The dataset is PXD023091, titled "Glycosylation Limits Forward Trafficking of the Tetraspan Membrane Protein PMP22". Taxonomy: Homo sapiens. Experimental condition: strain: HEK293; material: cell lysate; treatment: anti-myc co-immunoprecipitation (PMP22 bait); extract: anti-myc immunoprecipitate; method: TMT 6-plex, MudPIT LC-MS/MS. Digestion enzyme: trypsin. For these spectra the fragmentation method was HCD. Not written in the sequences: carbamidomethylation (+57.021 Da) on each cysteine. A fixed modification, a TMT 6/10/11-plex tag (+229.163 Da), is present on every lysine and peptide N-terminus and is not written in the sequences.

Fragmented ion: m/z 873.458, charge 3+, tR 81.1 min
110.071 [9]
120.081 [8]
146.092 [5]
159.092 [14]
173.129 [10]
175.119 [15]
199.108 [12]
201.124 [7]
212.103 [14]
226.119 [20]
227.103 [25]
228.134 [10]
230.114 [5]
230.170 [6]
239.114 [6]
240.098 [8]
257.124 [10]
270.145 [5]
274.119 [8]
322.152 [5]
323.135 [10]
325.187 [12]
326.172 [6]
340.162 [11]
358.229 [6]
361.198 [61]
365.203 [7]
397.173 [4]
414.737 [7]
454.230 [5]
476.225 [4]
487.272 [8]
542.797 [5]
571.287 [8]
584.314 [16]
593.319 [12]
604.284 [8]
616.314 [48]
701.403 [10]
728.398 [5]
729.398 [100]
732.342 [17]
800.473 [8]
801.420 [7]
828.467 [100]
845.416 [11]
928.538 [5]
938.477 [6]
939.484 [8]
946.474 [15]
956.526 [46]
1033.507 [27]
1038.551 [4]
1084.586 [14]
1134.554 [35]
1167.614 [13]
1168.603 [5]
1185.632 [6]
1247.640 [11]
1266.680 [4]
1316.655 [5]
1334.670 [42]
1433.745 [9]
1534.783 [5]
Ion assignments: 175.119 = y1; 361.198 = y2; 476.225 = y3; 604.284 = y4; 732.342 = y5; 946.474 = y7; 1033.507 = y8; 1134.554 = y9; 1247.640 = y10; 1334.670 = y11; 1433.745 = y12; 1534.783 = y13; 358.229 = b1; 487.272 = b2; 616.314 = b3; 729.398 = b4; 828.467 = b5; 956.526 = b6; 1084.586 = b7; 1185.632 = b8; 1316.655 = y11-H2O; 1167.614 = b8-H2O; 1168.603 = b8-NH3; 1266.680 = b9-H2O; 701.403 = a4; 800.473 = a5; 173.129 = int. TV-CO; 201.124 = int. TV; 212.103 = int. QT-H2O; 228.134 = int. VQ; 230.114 = int. QT; 257.124 = int. QQ; 159.092 = imm. W; 230.170 = tag ion
Plausible peptides:
1. QEELVQQTVSLTSTLQQDWR: 99%
Modifications: only the fixed ones
Formula: C110[13C]4H185N30[15N]O39
Theoretical neutral mass: 2617.3550 Da
Cleavages seen: 18 of 19
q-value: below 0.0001
Source protein: Sperm-associated antigen 5 (SPAG5, Q96R06)
Position in protein: 627-646
Organism: Homo sapiens
Neutral mass: 2617.352 Da
Stretches of unproven order: T14-L15